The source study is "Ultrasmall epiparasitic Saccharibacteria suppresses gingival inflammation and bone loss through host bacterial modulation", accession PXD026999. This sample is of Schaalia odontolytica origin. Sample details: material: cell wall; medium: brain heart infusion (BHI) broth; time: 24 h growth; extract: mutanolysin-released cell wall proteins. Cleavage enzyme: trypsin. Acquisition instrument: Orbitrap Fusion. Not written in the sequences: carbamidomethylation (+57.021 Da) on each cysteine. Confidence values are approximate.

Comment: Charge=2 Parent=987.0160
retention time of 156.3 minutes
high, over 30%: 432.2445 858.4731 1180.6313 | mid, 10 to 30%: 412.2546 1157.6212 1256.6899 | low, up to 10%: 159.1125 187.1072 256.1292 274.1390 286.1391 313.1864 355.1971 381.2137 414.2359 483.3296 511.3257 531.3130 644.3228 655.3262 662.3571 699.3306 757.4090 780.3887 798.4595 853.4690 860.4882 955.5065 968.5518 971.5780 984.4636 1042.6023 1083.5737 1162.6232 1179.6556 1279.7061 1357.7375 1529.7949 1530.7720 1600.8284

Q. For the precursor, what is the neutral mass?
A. 1972.017 Da, where the mass equals 2 times (m/z − 1.00728).

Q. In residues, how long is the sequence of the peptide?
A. Residues: 20.

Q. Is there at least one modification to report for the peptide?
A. No modifications to list.

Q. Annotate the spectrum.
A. y4 = 432.2445; y5 = 531.3130; y6 = 662.3571; y8 = 858.4731; y10 = 1042.6023; y11 = 1157.6212; y12 = 1256.6899; y13 = 1357.7375; y15 = 1529.7949; y16 = 1600.8284; b2 = 187.1072; b3 = 274.1390; y4-H2O = 414.2359; b3-H2O = 256.1292; b4-H2O = 355.1971; b8-H2O = 699.3306; b11-H2O = 984.4636; a2 = 159.1125; int. VDA = 286.1391

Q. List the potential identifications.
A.
* SVSVAGDTVDALPVMVPSTK 99%